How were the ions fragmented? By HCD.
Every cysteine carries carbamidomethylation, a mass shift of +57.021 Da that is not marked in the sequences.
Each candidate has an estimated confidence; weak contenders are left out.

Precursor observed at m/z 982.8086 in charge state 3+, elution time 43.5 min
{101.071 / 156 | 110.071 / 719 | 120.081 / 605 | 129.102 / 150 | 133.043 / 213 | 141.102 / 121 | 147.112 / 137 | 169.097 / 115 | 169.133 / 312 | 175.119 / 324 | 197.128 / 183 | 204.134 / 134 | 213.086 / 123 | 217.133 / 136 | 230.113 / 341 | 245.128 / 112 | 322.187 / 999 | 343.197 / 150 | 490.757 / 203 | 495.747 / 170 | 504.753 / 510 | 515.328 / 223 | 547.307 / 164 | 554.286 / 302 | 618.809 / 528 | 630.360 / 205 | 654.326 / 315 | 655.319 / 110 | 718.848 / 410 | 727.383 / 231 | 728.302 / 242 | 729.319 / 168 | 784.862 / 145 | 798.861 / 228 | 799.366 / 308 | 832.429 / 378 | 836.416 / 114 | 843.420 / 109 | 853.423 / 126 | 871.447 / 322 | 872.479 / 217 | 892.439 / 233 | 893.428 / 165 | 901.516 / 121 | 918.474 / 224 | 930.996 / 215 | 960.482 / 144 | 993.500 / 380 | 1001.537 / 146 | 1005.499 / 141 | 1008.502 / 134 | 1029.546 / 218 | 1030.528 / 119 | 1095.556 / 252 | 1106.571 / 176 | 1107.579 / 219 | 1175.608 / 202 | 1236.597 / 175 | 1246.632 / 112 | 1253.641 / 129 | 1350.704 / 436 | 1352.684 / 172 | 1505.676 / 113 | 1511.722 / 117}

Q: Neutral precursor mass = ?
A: Neutral mass = 3 × (m/z − 1.00728) = 2945.404 Da.

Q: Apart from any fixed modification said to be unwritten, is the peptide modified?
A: No, there is none to report.

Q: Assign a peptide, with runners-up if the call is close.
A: RHLAEYTHVEAECPFLTFDDLLNR
Confidence in the match: firm
Close rivals: -

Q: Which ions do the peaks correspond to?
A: 110.071: immonium H | 120.081: immonium F | 133.043: immonium C(cam) | 175.119: y1 | 217.133: internal-PF-28 | 245.128: internal-PF | 322.187: internal-HLA | 495.747: b8-18^2 | 504.753: b8^2 | 515.328: y4 | 554.286: b9^2 | 618.809: b10^2 | 630.360: y5 | 654.326: b11^2 | 718.848: b12^2 | 727.383: y6-18 | 798.861: b13^2 | 799.366: b13^2 isotope | 853.423: b7-18 | 871.447: b7 | 892.439: y7 | 993.500: y8 | 1008.502: b8 | 1106.571: y9 | 1107.579: b9 | 1236.597: b10 | 1253.641: y10 | 1350.704: y11

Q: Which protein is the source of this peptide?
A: Asparagine--tRNA ligase, cytoplasmic (NARS1, O43776), residues 330 to 353.

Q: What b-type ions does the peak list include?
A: b7, b8, b9, b10, b11, b12 and b13.

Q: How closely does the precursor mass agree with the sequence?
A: With a calculated m/z of 982.8116, the error comes to -3.1 ppm.